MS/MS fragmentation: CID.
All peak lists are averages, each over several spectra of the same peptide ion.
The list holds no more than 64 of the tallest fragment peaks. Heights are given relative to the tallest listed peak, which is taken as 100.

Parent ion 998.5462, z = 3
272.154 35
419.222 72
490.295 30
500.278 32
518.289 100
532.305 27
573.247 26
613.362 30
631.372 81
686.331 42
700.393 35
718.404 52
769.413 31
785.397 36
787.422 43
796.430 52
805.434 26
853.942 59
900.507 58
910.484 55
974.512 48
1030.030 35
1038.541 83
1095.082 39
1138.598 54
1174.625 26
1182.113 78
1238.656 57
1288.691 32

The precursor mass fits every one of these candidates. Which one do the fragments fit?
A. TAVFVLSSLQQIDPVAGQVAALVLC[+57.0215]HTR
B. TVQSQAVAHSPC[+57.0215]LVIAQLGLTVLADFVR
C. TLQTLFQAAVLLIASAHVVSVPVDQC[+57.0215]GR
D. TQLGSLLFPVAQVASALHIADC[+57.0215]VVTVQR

TAVFVLSSLQQIDPVAGQVAALVLC[+57.0215]HTR (A). Matched fragment ions of the b and y series: 19 for A, 2 for B, 1 for C and 0 for D.

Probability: 99%
Peak identities: y4 at 573.247, y5 at 686.331, y6 at 785.397, y15(2+) at 796.430, y16(2+) at 853.942, y17(2+) at 910.484, y18(2+) at 974.512, y19(2+) at 1038.541, y20(2+) at 1095.082, y21(2+) at 1138.598, y22(2+) at 1182.113, y23(2+) at 1238.656, b3 at 272.154, b4 at 419.222, b5 at 518.289, b6 at 631.372, b7 at 718.404, b8 at 805.434, b11 at 1174.625, y19-NH3(2+) at 1030.030, b5-H2O at 500.278, b6-H2O at 613.362, b7-H2O at 700.393, b8-H2O at 787.422, b9-H2O at 900.507, a5 at 490.295